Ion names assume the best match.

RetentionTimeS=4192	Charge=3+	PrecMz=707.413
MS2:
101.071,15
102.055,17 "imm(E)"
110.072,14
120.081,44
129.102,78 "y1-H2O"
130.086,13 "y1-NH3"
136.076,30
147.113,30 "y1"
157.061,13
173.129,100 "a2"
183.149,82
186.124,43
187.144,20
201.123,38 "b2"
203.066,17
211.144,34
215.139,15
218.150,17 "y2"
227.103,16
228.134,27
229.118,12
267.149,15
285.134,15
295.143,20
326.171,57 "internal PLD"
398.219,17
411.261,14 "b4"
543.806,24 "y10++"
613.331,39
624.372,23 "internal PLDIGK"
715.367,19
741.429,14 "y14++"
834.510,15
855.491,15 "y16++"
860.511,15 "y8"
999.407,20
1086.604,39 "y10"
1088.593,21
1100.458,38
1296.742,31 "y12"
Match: TVPLDIGKPIPESTLLEVAK
P(correct): 90%
Modified residues: none | Elemental formula: C97H166N22O30 | Monoisotopic mass: 2119.2140 Da | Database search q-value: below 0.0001 | Observed mass: 2119.217 Da

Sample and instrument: The sample derives from Drosophila melanogaster. The sample was digested using trypsin. Spectra from Q Exactive, fragmentation method HCD.